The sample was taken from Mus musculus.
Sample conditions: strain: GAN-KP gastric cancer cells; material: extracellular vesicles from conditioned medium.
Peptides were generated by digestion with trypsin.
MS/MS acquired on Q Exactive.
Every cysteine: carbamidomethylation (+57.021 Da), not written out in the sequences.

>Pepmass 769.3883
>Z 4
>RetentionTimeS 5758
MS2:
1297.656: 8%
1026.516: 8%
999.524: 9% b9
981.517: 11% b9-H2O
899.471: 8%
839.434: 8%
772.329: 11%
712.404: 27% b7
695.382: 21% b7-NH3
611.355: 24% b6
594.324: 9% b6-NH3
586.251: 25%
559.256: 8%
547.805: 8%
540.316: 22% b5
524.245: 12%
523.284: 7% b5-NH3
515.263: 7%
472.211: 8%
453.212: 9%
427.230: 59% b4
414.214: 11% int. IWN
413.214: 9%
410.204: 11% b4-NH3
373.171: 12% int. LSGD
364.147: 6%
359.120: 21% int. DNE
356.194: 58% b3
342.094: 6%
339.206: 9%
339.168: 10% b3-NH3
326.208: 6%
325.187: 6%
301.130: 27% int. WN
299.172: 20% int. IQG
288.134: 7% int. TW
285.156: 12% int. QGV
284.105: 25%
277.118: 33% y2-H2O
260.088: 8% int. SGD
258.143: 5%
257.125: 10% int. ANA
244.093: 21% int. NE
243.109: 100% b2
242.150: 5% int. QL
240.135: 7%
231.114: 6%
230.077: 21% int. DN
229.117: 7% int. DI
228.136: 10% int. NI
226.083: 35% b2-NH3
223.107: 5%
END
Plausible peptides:
- NQLALATWTIQGVANALSGDIWNIDNEF	probable
Mods: none | Formula: C138H208N36O44 | Theoretical neutral mass: 3073.5145 Da | Precursor mass error: +3.1 ppm | Matched intensity: 75% | Bond coverage: 7 of 27 | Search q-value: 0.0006 | Source protein: Transferrin receptor protein 1 (Tfrc, Q62351) | Protein positions: 736-763 | Taxon: Mus musculus | Precursor neutral mass: 3073.524 Da